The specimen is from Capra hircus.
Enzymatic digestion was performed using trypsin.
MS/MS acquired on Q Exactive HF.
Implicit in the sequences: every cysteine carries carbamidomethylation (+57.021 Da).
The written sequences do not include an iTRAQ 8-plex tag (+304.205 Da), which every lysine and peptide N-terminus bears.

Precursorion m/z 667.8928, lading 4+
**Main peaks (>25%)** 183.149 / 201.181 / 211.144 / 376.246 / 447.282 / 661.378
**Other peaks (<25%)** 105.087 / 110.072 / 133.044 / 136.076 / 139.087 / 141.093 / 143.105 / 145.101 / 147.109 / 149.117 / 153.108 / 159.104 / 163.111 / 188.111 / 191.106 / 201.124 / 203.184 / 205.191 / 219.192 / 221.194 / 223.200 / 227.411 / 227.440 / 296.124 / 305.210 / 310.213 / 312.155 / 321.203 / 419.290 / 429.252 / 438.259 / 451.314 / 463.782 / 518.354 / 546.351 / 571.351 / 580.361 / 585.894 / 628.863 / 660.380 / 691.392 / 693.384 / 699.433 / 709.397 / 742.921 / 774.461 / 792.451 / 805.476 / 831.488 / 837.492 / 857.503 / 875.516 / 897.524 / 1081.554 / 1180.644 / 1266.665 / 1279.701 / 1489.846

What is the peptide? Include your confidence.
AAVDLTPIVVEDKEEK
Posterior probability: 0.99

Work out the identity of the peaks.
183.149 internal PI-CO, 211.144 internal PI, 305.210 tag ion, 376.246 b(1), 419.290 a(2), 447.282 b(2), 451.314 y(1), 518.354 a(3), 546.351 b(3), 571.351 y(4)++, 580.361 y(2), 628.863 y(5)++, 661.378 b(4), 691.392 y(3)-H2O, 693.384 y(6)++, 709.397 y(3), 742.921 y(7)++, 774.461 b(5), 792.451 y(8)++, 857.503 b(6)-H2O, 875.516 b(6), 897.524 y(10)++

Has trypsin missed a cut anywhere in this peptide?
1, C-terminal to K13.

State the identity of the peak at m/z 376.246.
That's b(1) at m/z 376.246, in other words the first residue (A), charge 1+.

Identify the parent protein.
Chromodomain-helicase-DNA-binding protein 4 (A0A8C2NBL1), residues 1676 to 1691 (not unique: other genes encoding it, 1).

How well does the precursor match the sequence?
Against the calculated m/z of 667.8938, the error is -1.6 ppm.